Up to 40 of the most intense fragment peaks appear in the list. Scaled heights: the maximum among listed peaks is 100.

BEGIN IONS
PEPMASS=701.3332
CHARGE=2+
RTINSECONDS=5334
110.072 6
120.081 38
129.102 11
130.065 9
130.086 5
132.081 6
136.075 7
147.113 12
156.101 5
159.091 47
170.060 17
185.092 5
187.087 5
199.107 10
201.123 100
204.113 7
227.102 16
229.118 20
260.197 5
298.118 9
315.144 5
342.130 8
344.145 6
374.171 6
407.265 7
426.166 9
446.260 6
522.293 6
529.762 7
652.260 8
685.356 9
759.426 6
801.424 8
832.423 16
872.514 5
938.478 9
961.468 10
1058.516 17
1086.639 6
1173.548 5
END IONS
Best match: DIDPEFYDFLK, high
Modifications: none | Calculated mass: 1400.6500 Da | Precursor mass error: +1.3 ppm | Intensity explained: 68% | Cleavages seen: 9 of 10 | Taxon: Drosophila melanogaster | Precursor neutral mass: 1400.652 Da
Identified fragments:
- F immonium, 120.081
- y1-H2O, 129.102
- y1-NH3, 130.086
- Y immonium, 136.075
- y1, 147.113
- int PE-CO, 199.107
- a2, 201.123
- int PE, 227.102
- b2, 229.118
- y2, 260.197
- int DPE, 342.130
- b3, 344.145
- int PEF, 374.171
- y3, 407.265
- int FYD, 426.166
- y4, 522.293
- y8++, 529.762
- int PEFYD, 652.260
- y5, 685.356
- y6, 832.423
- y7, 961.468
- y8, 1058.516
- y9, 1173.548

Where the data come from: Organism of origin: Drosophila melanogaster. Cleavage enzyme: trypsin. The spectra come from Q Exactive, and fragmentation was by HCD.